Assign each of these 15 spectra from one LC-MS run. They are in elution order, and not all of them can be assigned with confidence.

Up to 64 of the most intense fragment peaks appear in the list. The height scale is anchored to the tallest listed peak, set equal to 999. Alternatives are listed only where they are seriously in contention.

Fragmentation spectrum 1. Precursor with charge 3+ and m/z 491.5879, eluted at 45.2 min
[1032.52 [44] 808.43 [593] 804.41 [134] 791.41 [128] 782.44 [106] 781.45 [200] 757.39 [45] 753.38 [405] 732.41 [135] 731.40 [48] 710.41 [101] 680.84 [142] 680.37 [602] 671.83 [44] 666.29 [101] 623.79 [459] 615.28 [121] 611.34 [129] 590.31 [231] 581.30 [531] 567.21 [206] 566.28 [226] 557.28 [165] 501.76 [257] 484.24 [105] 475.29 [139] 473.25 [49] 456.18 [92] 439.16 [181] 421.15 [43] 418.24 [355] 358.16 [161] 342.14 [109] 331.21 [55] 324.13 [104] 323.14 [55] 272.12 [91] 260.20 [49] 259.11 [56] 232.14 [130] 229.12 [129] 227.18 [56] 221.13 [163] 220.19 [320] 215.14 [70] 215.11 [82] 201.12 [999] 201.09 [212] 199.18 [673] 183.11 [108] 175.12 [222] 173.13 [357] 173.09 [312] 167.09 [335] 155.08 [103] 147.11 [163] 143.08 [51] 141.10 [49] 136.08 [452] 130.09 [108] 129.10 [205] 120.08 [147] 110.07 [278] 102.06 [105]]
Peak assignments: 102.06 [immonium E], 110.07 [immonium H], 136.08 [immonium Y], 175.12 [y1], 199.18 [a2], 201.12 [int. LD-28], 215.11 [y2-17], 227.18 [b2], 229.12 [int. LD], 232.14 [y2], 323.14 [int. H[Carbamidomethyl]Q], 324.13 [int. EH[Carbamidomethyl]], 331.21 [y3], 358.16 [int. LDE], 418.24 [y4], 421.15 [int. DEH[Carbamidomethyl]-18], 439.16 [int. DEH[Carbamidomethyl]], 501.76 [y8^2], 557.28 [y9-18^2], 566.28 [y9^2], 567.21 [int. DEH[Carbamidomethyl]Q], 581.30 [y5], 615.28 [y10-17^2], 623.79 [y10^2], 680.37 [y6], 791.41 [y7-17], 808.43 [y7]
Leading candidate: LLDEH[Carbamidomethyl]QVYSVGR
P(correct): 55%
Not ruled out: LLDE[Carbamidomethyl]HQVYSVGR (15%)
Too few site-determining ions to place the modification firmly.

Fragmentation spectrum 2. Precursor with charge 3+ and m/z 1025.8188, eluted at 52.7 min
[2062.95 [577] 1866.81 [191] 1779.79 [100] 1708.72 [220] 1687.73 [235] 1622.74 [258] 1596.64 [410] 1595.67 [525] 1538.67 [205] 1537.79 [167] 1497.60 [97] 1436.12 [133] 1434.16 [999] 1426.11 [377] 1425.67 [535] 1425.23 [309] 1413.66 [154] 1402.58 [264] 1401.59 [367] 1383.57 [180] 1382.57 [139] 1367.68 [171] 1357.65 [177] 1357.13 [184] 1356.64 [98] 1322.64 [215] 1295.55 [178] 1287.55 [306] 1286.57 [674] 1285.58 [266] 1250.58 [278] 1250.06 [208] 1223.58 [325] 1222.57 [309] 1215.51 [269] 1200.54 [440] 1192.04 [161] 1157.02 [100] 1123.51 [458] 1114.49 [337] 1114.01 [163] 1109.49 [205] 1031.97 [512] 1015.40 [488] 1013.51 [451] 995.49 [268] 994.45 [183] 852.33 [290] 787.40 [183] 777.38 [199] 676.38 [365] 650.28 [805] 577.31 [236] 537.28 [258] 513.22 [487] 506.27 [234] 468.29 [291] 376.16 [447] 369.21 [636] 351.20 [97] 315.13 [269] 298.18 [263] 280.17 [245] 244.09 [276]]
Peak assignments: 280.17 [int. PTV-18], 298.18 [int. PTV], 369.21 [int. APTV], 376.16 [y3], 506.27 [b5], 513.22 [y4], 577.31 [b6], 650.28 [y5], 676.38 [b7], 852.33 [y7], 995.49 [b10-18], 1013.51 [b10], 1015.40 [y8], 1031.97 [y19^2], 1114.49 [y9], 1157.02 [y21^2], 1200.54 [y22^2], 1215.51 [y10], 1250.06 [y23^2], 1285.58 [y24^2], 1286.57 [y11], 1367.68 [b14], 1383.57 [y12-18], 1401.59 [y12], 1434.16 [y27^2], 1537.79 [b16], 1595.67 [y14], 1708.72 [y15], 1779.79 [y16], 1866.81 [y17], 2062.95 [y19]
Leading candidate: HAPTVAVSSYPVSAIGHDATVYSDHHGYH
P(correct): 99%
Not ruled out: none
Modifications: none; Precursor mass error: +2.4 ppm; Intensity explained: 59%; From protein: HL02234p (Vajk3, Q9V3Z9); Residues: 248-276; Cleavage: one end was not made by the enzyme; Stretches of unproven order: H1-A2, P3-V5, S9-Y10, P11-V12, S23-D24, G27-H29

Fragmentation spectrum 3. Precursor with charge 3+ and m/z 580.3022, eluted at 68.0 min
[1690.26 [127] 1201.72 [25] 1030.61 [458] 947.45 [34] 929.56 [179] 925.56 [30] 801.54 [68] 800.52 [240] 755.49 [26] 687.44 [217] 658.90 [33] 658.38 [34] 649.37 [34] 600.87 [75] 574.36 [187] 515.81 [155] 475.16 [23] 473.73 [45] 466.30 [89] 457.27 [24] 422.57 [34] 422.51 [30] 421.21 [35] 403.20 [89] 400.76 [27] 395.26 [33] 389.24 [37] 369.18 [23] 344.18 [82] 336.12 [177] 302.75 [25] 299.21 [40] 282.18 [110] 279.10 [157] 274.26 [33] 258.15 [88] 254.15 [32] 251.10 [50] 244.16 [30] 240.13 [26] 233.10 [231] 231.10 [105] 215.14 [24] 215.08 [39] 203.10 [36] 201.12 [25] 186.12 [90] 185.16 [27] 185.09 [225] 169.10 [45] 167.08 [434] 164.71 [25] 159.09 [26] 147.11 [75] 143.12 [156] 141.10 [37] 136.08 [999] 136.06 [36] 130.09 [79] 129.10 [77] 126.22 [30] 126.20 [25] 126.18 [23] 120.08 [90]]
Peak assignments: 129.10 [y1-18], 130.09 [y1-17], 136.08 [immonium Y], 147.11 [y1], 203.10 [int. TE-28], 215.14 [int. IT], 231.10 [int. TE], 233.10 [a2], 251.10 [int. YD-28], 258.15 [y2-18], 279.10 [int. YD], 299.21 [int. IK[Carbamidomethyl]], 336.12 [int. YDG], 344.18 [int. ITE], 389.24 [y3], 400.76 [y6^2], 515.81 [y8^2], 574.36 [y4], 600.87 [y10^2], 649.37 [y11-18^2], 658.38 [y11^2], 687.44 [y5], 800.52 [y6], 929.56 [y7], 1030.61 [y8]
Leading candidate: EMYDGITELIK[Carbamidomethyl]LEK
P(correct): 75%
Not ruled out: none

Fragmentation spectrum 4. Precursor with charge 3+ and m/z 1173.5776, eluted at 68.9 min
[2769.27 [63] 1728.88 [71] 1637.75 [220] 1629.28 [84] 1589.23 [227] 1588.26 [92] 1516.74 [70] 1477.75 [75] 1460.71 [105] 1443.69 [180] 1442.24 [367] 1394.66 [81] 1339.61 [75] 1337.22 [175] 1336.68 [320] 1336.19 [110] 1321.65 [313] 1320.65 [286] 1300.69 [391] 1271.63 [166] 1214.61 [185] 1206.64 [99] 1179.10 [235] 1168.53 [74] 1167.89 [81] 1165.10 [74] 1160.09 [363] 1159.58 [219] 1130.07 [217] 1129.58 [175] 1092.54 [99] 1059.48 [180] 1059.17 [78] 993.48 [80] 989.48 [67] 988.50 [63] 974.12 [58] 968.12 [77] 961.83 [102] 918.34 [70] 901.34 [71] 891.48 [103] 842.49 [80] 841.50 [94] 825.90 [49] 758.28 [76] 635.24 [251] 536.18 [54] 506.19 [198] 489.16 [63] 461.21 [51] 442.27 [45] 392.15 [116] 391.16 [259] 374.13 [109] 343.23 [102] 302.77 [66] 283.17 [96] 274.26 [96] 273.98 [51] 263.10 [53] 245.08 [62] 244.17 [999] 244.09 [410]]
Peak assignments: 244.09 [b2], 244.17 [y2], 245.08 [int. DE], 263.10 [int. FD], 283.17 [int. PGK], 343.23 [y3], 374.13 [b3-17], 391.16 [b3], 489.16 [b4-17], 506.19 [b4], 635.24 [b5], 841.50 [y7], 901.34 [b8-17], 918.34 [b8], 989.48 [y16-17^2], 1159.58 [y19^2], 1206.64 [y10], 1300.69 [y22^2], 1336.19 [y23^2], 1336.68 [y23^2 M+1], 1442.24 [y25^2], 1588.26 [b27^2], 1629.28 [b28-17^2], 1637.75 [b28^2]
Leading candidate: NEFDEPDAPGKPIITDWDRDHIDLQWAVPK at M+1
P(correct): 90%
Not ruled out: none
Modifications: none; Intensity explained: 50%; From protein: Bent, isoform F (bt, D1YSG0); Residues: 5759-5788; Stretches of unproven order: N1-E2, P6-D7, P9-K11, P12-D20, H21-D23, L24-A27, P29-K30

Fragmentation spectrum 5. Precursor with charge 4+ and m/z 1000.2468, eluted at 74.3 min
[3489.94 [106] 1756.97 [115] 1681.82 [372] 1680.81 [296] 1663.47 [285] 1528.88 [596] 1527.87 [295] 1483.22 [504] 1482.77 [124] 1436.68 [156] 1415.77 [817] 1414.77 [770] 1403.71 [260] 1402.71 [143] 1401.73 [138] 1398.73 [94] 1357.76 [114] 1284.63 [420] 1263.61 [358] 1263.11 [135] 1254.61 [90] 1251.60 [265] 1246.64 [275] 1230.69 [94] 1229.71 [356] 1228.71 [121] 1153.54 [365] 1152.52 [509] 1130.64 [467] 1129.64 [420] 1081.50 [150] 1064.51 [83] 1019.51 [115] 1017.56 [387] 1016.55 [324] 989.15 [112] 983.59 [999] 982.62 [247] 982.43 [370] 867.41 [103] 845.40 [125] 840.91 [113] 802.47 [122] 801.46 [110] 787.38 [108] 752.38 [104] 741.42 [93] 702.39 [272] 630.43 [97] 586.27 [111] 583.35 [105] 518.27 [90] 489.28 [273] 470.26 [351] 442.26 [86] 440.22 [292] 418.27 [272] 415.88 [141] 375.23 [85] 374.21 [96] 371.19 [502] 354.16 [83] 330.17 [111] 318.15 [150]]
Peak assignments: 330.17 [b3], 752.38 [y6], 787.38 [b8-18], 840.91 [y16^2], 867.41 [y7], 982.43 [y8], 1081.50 [y9], 1152.52 [y10], 1251.60 [y11], 1254.61 [y23-17^2], 1263.11 [y23^2], 1263.61 [y23^2 M+1], 1436.68 [y14], 1680.81 [y16], 1681.82 [y16 M+1]
Leading candidate: TIDASGLM[Oxidation]IIPGGIDPHTHMQLPFGGAVAVDDFYHGTK at M+3
P(correct): 85%
Not ruled out: none
Modifications: oxidation on M8; Intensity explained: 20%; Stretches of unproven order: T1-D3, A4-D15, P16-L22, P23-F24, G25-A27, F33-K38

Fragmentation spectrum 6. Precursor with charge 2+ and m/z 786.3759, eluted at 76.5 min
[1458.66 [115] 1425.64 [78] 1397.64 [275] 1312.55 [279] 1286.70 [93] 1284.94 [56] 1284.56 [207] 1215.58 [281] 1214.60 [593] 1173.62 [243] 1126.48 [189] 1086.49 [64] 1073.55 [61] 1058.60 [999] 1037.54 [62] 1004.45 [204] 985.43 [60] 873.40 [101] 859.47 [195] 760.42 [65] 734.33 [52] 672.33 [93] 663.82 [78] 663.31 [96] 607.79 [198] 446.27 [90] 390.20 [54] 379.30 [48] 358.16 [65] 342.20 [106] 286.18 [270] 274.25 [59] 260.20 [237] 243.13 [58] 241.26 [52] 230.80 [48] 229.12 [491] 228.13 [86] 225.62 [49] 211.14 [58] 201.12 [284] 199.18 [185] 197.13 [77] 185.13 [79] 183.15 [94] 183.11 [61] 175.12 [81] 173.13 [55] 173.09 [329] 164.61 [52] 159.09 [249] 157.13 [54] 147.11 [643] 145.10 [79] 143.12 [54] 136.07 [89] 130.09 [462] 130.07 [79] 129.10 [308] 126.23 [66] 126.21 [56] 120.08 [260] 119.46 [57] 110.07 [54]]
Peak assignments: 120.08 [immonium F], 129.10 [y1-18], 130.09 [y1-17], 147.11 [y1], 159.09 [immonium W], 183.15 [int. PL-28], 201.12 [a2], 211.14 [int. PL], 229.12 [b2], 260.20 [y2], 358.16 [b3], 446.27 [y3], 607.79 [y9^2], 663.31 [y10-18^2], 663.82 [y10-17^2], 672.33 [y10^2], 873.40 [y6], 1004.45 [y7], 1126.48 [b9], 1214.60 [y9], 1284.56 [a10], 1312.55 [b10], 1397.64 [a11], 1425.64 [b11], 1458.66 [y11]
Leading candidate: IDEPLMFEEWIK + a sodium ion in place of a proton (+21.982 Da) (site open)
P(correct): 90%
Not ruled out: none

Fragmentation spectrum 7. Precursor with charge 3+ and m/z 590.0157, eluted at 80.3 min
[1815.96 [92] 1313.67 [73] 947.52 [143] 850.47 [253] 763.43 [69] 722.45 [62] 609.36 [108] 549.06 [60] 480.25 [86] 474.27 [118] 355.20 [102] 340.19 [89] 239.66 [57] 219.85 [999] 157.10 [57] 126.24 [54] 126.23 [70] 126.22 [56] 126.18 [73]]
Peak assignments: 340.19 [b3], 355.20 [int. VPSA], 474.27 [y9^2], 480.25 [y4], 609.36 [b6], 722.45 [b7], 763.43 [y7], 850.47 [y8], 947.52 [y9]
Leading candidate: PLEVLGLVPSAVITMTK
P(correct): 90%
Not ruled out: none
Modifications: none; Precursor mass error: +2.1 ppm; Intensity explained: 39%; Stretches of unproven order: P1-E3, V4-G6, A11-I13, T14-K17

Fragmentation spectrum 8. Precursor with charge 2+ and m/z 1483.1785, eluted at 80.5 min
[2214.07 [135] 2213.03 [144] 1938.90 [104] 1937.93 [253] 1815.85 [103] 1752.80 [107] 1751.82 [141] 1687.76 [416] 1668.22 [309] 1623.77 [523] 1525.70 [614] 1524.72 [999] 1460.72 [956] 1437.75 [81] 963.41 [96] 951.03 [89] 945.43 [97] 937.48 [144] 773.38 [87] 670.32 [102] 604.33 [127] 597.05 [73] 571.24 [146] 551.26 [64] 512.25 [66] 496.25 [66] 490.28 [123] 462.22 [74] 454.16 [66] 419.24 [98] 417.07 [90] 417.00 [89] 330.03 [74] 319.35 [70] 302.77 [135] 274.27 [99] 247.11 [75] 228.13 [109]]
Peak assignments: 419.24 [y3], 462.22 [int. QFW], 490.28 [y4], 571.24 [b6-18], 604.33 [y5], 670.32 [b7-18], 773.38 [y6-17], 937.48 [y7], 945.43 [b9-18], 1460.72 [y12-64], 1524.72 [y12], 1623.77 [y13-64], 1687.76 [y13], 1752.80 [b15], 1815.85 [y14], 1937.93 [y15-64]
Leading candidate: VTEDGSVQFWQYPSQQM[Oxidation]FWNAMLR at M+1
P(correct): 90%
Not ruled out: none
Modifications: oxidation on M17; Intensity explained: 61%; From protein: Holocytochrome c-type synthase (Cchl, Q9VD55); Residues: 104-127; Stretches of unproven order: V1-W10, P13-Q15, Q16-M17, F18-W19, M22-R24

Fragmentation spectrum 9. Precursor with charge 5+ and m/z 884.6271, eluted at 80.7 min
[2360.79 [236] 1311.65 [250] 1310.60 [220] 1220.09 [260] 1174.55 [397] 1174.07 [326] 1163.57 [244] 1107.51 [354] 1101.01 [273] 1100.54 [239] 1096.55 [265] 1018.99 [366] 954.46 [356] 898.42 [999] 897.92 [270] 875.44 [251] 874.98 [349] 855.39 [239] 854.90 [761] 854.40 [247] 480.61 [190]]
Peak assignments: 854.40 [y15^2], 854.90 [y15^2 M+1], 897.92 [y16^2], 898.42 [y16^2 M+1], 954.46 [y17^2], 1018.99 [y18^2], 1100.54 [y19^2], 1107.51 [y9], 1174.07 [y20^2]
Leading candidate: VNYNPEEALGVTQQAQETVFYELSSEGTLLHAESQENHR at M+1
P(correct): 50%
Not ruled out: none

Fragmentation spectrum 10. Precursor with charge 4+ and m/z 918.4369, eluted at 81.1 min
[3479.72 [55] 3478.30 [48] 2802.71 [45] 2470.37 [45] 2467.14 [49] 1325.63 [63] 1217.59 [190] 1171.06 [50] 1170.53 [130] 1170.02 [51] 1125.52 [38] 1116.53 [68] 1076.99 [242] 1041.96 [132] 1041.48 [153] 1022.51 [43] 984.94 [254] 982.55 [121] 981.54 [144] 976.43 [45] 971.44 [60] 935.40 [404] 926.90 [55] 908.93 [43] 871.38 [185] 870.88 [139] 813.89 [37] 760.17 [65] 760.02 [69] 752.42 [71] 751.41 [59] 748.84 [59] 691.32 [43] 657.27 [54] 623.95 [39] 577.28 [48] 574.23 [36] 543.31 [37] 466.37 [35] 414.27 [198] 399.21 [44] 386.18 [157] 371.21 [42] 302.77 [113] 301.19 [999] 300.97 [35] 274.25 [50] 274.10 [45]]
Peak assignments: 301.19 [y3], 371.21 [int. LAW], 386.18 [b3], 414.27 [y4], 543.31 [y5], 577.28 [b10^2], 691.32 [b12^2], 748.84 [b13^2], 870.88 [b15^2], 871.38 [b15^2 M+1], 926.90 [b16-17^2], 935.40 [b16^2], 971.44 [b25^3], 976.43 [b17-17^2], 984.94 [b17^2], 1022.51 [y18^2], 1041.48 [b18^2], 1076.99 [b19^2], 1116.53 [y10], 1170.02 [b20^2], 1170.53 [b20^2 M+1], 1217.59 [y11], 1325.63 [b23-18^2]
Leading candidate: NRDPLHFTGDLDDEDEVLAWITDDETLEIPGK at M+2
P(correct): 99%
Not ruled out: none
Modifications: none; Intensity explained: 71%; From protein: Hulk, isoform F (hlk, E1JGY6); Residues: 776-807; Stretches of unproven order: N1-D3, P4-D10, L11-D12, D23-E25, T26-L27, P30-K32

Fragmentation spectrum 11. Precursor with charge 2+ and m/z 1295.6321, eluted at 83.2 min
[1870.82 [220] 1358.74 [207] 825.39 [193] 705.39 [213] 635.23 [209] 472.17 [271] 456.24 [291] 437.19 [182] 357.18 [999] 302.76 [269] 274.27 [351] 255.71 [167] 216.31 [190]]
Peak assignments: 357.18 [b3], 456.24 [b4], 705.39 [y6]
Leading candidate: NELVLFC[Carbamidomethyl]YEPYDELVLM[Oxidation]QLGK at M+1
P(correct): 60%
Not ruled out: none

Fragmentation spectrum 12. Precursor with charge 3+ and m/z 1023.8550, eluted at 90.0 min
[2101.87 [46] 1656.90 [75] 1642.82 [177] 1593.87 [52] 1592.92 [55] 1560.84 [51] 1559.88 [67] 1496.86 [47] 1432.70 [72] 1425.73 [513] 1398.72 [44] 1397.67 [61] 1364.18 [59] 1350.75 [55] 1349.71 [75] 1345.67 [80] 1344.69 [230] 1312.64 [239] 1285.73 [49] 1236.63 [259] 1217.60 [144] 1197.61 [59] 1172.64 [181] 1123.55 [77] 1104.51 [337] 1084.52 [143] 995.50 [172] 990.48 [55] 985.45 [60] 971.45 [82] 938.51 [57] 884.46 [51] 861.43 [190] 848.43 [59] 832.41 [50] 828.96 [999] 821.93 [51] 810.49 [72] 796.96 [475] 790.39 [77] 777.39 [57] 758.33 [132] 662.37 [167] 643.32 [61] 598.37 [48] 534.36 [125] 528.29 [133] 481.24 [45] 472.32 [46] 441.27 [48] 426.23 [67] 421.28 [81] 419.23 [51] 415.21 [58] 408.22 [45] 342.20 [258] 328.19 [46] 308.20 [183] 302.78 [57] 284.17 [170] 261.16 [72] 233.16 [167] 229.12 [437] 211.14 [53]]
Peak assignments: 229.12 [b2], 284.17 [y2], 328.19 [int. LVD], 342.20 [b3], 415.21 [y3], 426.23 [int. PLSQ], 441.27 [b4], 528.29 [y4], 643.32 [y5], 790.39 [y6], 821.93 [y14^2], 832.41 [b7], 861.43 [y7], 990.48 [y8], 1104.51 [y9], 1217.60 [y10], 1312.64 [b11], 1345.67 [y11], 1425.73 [b12], 1432.70 [y12], 1642.82 [y14]
Leading candidate: DLLVDEFITHELPLSQINEAFDLMHK at M+2
P(correct): 99%
Not ruled out: none
Modifications: none; Intensity explained: 39%; From protein: Alcohol dehydrogenase class-3 (Fdh, P46415); Residues: 344-369; Stretches of unproven order: D1-L2, D5-F7, I8-E11, P13-L14, H25-K26

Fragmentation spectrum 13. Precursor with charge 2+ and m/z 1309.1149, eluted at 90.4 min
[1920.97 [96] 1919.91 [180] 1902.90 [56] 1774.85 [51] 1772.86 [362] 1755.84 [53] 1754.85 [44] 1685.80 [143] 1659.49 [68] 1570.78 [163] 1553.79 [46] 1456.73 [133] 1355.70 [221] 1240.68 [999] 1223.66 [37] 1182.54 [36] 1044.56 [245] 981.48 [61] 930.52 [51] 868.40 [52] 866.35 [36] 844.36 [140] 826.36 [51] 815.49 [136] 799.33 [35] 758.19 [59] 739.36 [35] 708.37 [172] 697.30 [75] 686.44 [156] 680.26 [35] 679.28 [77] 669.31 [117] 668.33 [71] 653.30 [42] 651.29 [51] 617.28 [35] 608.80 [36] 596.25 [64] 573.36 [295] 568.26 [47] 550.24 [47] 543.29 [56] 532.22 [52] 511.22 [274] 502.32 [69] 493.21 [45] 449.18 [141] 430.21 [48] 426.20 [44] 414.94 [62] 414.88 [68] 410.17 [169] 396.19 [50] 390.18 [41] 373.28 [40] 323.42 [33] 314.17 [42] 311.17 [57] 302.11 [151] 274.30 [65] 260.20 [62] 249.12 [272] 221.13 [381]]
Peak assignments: 221.13 [a2], 249.12 [b2], 260.20 [y2], 302.11 [int. DW], 311.17 [int. PVN], 314.17 [int. EIA], 373.28 [y3], 396.19 [b3], 410.17 [int. FFD], 426.20 [int. DPVN], 449.18 [int. FDW], 493.21 [b4-18], 502.32 [y4], 511.22 [b4], 573.36 [y5], 596.25 [int. FFDW], 668.33 [int. PVNDEI], 679.28 [b5-18], 686.44 [y6], 697.30 [b5], 815.49 [y7], 826.36 [b6-18], 844.36 [b6], 930.52 [y8], 1044.56 [y9], 1223.66 [y11-17], 1240.68 [y11], 1355.70 [y12], 1456.73 [y13], 1553.79 [y14-17], 1570.78 [y14], 1685.80 [y15], 1754.85 [y16-18], 1755.84 [y16-17], 1772.86 [y16], 1902.90 [y17-17], 1919.91 [y17]
Leading candidate: TFFDWFSDNTDPVNDEIAELIK at M+1
P(correct): 99%
Not ruled out: none
Modifications: none; Intensity explained: 78%; From protein: Protein SET (Set, P53997); Residues: 194-215; Stretches of unproven order: T1-F2, P12-V13, I21-K22

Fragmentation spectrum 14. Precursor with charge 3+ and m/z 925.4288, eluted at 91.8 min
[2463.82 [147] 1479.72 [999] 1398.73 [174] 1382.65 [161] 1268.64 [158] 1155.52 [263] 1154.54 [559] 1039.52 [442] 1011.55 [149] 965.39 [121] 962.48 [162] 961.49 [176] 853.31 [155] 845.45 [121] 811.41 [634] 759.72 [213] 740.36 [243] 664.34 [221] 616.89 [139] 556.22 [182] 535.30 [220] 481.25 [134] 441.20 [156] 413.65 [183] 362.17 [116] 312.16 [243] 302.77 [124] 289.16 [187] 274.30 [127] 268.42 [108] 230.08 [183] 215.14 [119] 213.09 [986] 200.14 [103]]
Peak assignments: 213.09 [int. PD], 230.08 [b2], 289.16 [y2], 312.16 [int. PDV], 441.20 [int. PDID], 535.30 [y4], 556.22 [int. PDIDD], 664.34 [y5], 740.36 [y12^2], 811.41 [y6], 853.31 [b8-17], 965.39 [b9-18], 1039.52 [y8], 1154.54 [y9], 1382.65 [y11], 1479.72 [y12]
Leading candidate: DNFDSYGALPDVPDIDDLFEFVNR at M+1
P(correct): 90%
Not ruled out: none
Modifications: none; Intensity explained: 68%; From protein: LP01144p (Dmel\CG12003, Q8MSA5); Residues: 120-143; Stretches of unproven order: D1-N2, F3-V12, D14-I15, D17-L18, F21-V22, N23-R24

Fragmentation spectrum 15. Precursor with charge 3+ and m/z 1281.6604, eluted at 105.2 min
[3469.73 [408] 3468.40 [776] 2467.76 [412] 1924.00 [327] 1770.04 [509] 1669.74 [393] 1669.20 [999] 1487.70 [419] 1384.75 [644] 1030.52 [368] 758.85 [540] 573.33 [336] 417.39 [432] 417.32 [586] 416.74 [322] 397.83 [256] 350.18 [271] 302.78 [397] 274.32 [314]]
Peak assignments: 573.33 [y5], 1030.52 [y9], 1384.75 [y13], 1487.70 [b13]
Leading candidate: LMVQLSQSQDDEIGDGTTGVVVLAGALLEQAEGLIDR at M+2
P(correct): 60%
Not ruled out: none

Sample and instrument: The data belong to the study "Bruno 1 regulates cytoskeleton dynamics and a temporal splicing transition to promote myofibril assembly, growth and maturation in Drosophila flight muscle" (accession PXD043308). In terms of species, the sample is from Drosophila melanogaster. Recorded for this sample: material: flight muscle. The proteins underwent trypsin digestion. Fragmentation: HCD; instrument: Q Exactive HF.